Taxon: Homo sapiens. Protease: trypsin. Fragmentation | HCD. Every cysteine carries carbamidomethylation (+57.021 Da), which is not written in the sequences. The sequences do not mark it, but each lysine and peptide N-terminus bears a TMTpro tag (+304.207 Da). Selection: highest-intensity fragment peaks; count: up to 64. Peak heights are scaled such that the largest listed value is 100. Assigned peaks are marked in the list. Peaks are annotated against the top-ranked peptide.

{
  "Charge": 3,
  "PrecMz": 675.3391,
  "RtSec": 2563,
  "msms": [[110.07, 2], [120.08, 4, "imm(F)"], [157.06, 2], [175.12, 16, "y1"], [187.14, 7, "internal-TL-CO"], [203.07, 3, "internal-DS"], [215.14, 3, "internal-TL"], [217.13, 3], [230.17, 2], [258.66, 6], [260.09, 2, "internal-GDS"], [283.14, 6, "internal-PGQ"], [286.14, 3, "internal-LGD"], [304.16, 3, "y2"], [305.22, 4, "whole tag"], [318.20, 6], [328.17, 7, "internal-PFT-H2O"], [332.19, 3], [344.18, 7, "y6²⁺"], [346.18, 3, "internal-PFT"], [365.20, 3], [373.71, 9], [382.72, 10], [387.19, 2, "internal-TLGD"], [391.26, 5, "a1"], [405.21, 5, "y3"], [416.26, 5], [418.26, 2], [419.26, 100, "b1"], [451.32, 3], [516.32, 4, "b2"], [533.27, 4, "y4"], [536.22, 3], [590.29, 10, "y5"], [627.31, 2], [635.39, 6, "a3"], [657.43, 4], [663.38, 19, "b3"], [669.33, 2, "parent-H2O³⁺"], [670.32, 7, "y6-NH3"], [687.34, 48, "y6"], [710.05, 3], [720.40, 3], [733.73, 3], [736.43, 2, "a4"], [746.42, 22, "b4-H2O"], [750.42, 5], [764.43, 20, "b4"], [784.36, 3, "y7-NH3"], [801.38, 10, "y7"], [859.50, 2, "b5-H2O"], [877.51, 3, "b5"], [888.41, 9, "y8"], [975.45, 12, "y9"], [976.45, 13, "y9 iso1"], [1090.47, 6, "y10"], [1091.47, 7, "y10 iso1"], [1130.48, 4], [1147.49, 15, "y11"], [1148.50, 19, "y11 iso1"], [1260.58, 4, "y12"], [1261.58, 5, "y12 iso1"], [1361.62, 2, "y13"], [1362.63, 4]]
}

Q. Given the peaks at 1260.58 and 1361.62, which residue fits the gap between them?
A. gap=101.04; residue=threonine (T); residue mass=101.05

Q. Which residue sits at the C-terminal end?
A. Arginine, written R.

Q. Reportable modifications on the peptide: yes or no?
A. No, none to report.

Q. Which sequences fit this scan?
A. NPFTLGDSSNPGQTER (0.99)